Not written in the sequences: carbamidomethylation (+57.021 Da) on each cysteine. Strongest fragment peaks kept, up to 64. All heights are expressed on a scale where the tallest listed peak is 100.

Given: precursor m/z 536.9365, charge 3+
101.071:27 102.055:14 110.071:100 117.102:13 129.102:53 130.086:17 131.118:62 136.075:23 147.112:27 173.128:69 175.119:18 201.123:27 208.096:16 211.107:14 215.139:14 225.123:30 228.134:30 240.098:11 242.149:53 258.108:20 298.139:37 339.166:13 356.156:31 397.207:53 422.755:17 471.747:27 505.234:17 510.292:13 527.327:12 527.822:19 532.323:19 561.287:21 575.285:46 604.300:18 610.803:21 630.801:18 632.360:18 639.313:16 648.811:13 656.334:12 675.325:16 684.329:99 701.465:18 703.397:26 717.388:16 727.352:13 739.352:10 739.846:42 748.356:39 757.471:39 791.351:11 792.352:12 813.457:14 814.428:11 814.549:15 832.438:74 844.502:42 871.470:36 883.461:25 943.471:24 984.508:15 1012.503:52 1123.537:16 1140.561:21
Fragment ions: 356.16 y3; 648.81 y11^2; 684.33 y12^2; 748.36 y13^2; 242.15 b2; 675.33 y12-H2O^2; 739.35 y13-H2O^2; 739.85 y13-NH3^2; 225.12 b2-NH3; 101.07 imm Q; 102.06 imm E; 110.07 imm H
ID: LQALRGEEVQEHAE
ID confidence: 0.90
Next best: n/a
Calculated mass: 1607.7903 Da; Mass error: -1.7 ppm; Bonds covered: 4 of 13; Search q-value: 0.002; From protein: Cilia- and flagella-associated protein 410 (CFAP410, O43822); Residues: 243-256; Neutral mass: 1607.788 Da

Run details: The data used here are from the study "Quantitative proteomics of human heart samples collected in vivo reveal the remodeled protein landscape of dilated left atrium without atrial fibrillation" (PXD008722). The sample derives from Homo sapiens. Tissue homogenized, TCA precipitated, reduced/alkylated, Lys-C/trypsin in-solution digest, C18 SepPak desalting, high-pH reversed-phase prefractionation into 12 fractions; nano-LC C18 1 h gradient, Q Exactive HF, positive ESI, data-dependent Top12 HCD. Recorded for this sample: material: right atrium biopsy; clinical group: mitral valve regurgitation; fraction: 11. The digesting enzyme was trypsin. For these spectra the fragmentation method was HCD.